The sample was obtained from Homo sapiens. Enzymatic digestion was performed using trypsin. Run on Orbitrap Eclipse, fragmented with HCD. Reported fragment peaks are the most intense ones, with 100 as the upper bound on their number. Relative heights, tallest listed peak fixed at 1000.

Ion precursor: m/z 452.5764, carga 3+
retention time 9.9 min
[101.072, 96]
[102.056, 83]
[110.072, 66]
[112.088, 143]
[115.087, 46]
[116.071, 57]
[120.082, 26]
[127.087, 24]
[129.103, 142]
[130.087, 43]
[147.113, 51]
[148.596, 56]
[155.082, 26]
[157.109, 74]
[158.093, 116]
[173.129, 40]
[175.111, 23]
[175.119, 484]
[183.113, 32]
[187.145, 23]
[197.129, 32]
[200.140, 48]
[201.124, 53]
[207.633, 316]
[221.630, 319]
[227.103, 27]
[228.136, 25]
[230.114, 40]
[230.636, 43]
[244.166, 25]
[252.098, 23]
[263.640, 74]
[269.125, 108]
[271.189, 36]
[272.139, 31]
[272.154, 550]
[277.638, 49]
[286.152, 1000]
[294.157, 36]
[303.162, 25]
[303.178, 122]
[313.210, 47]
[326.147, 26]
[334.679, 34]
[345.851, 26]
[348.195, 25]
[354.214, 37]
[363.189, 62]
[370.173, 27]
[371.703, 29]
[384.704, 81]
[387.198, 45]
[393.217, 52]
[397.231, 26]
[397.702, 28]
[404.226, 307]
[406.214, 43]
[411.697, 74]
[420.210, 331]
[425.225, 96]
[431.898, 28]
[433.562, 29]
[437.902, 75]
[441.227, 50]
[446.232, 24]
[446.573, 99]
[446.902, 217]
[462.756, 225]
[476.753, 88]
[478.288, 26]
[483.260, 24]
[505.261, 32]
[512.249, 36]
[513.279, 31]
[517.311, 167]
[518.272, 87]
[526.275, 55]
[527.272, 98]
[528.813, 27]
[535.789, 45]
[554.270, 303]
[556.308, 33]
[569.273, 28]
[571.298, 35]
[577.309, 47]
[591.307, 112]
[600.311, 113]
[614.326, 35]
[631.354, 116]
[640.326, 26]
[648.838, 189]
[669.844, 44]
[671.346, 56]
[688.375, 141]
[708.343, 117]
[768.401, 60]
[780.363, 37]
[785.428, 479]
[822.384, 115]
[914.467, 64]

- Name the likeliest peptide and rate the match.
    RREEPGNITQR, probability 99%

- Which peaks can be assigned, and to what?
  imm. Q (101.072), imm. E (102.056), imm. R-NH3 (112.088), int. PG-CO (127.087), b2-NH3++ (148.596), int. PG (155.082), b2++ (157.109), y1-NH3 (158.093), y1 (175.119), int. NI-CO (200.140), b3++ (221.630), int. EP (227.103), int. NI (228.136), int. TQ (230.114), int. PGN (269.125), b4-NH3++ (277.638), b4++ (286.152), y2 (303.178), b2 (313.210), b5++ (334.679), b6++ (363.189), y7-NH3++ (384.704), y3-NH3 (387.198), y7++ (393.217), y3 (404.226), b7-NH3++ (411.697), b7++ (420.210), b3-NH3 (425.225), precursor-H2O+++ (446.573), precursor-NH3+++ (446.902), b8++ (476.753), int. PGNIT (483.260), int. REEP (512.249), y4 (517.311), b9-H2O++ (518.272), b9++ (527.272), b4-NH3 (554.270), b4 (571.298), b10++ (591.307), y10++ (600.311), y5-NH3 (614.326), y5 (631.354), y6-NH3 (671.346), y6 (688.375), b6-NH3 (708.343), y7-NH3 (768.401), y7 (785.428), b7-NH3 (822.384), y8 (914.467)

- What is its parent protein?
  Spectrin alpha chain, erythrocytic 1 (SPTA1, P02549), residues 1046 to 1056.

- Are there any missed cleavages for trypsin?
  No cut occurred after R1 and R2, so the count is 2.